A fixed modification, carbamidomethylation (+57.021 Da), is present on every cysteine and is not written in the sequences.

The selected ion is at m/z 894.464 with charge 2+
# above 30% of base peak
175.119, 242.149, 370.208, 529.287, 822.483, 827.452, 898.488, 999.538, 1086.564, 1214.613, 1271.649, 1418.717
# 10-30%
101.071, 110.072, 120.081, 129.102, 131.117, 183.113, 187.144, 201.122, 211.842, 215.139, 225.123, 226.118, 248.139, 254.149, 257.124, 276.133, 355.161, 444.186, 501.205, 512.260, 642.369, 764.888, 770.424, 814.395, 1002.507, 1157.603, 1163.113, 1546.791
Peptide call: LQQFGGASTAGGALPWAR
Reliability: confident
Alternatives: -
Modifications: none | Molecular formula: C80H122N24O23 | Calculated monoisotopic mass: 1786.9115 Da | Explained intensity: 70% | Bonds covered: 12 of 17 | Protein: SH3 and multiple ankyrin repeat domains protein 1 (Shank1, D3YZU1) | Measured neutral mass: 1786.913 Da | Stretches of unproven order: L1-Q2, G12-A13, P15-A17
Peak labels:
mz,ion
101.071,imm Q
120.081,imm F
175.119,y1
225.123,b2-17
242.149,b2
248.139,int(QF-28)
257.124,int(QQ)
276.133,int(QF)
370.208,b3
512.260,y4-17
529.287,y4
642.369,y5
764.888,y16-18^2
770.424,y7
827.452,y8
898.488,y9
999.538,y10
1086.564,y11
1157.603,y12
1271.649,y14
1418.717,y15

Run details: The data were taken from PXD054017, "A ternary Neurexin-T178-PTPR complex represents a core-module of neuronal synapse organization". The study covers Mus musculus and Rattus norvegicus. Experimental condition: material: brain membrane fraction; treatment: none (input membranes); method: Q Exactive HF-X, HCD top25. The proteins had been digested by trypsin. How were the ions fragmented? By HCD.